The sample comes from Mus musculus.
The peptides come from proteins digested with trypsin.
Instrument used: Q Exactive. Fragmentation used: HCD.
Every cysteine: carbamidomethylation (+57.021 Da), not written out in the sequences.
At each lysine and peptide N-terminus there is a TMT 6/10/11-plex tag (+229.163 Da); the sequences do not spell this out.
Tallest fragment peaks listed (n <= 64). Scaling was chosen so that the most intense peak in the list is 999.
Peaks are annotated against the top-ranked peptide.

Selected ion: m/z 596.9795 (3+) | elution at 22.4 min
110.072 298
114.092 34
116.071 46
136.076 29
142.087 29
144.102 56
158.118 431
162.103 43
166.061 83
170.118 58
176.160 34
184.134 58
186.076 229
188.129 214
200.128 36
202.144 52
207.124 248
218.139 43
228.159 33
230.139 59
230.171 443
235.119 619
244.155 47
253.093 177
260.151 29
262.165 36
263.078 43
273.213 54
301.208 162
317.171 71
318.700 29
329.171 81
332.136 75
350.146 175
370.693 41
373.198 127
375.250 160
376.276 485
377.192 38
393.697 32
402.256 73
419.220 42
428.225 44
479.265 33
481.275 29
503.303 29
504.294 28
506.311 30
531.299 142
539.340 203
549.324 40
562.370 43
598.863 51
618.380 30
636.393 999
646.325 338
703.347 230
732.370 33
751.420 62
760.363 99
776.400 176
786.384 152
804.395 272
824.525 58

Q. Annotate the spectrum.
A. 110.072 (imm(H)); 136.076 (imm(Y)); 207.124 (internal PH-CO); 230.171 (intact tag); 235.119 (internal PH); 253.093 (internal HD); 273.213 (a_1); 301.208 (b_1); 318.700 (y_3++); 350.146 (internal PHD); 376.276 (y_1); 402.256 (b_2); 503.303 (a_3); 531.299 (b_3); 539.340 (y_2); 618.380 (y_3-H2O); 636.393 (y_3); 646.325 (b_4); 703.347 (b_5); 751.420 (y_4); 776.400 (a_6); 786.384 (b_6-H2O); 804.395 (b_6)

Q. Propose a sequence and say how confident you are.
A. ATEDGTPHDPYK
Assignment confidence: secure, 99%
Could also be: nothing close

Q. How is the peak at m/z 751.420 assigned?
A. That peak, m/z 751.420, is y_4: the last 4 residues (DPYK), charge 1+.

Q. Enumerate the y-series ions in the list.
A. y1, y2, y3 and y4.

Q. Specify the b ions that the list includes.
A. b1, b2, b3, b4, b5 and b6.

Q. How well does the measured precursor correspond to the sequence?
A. Against the calculated m/z of 596.9771, the error is +4.0 ppm.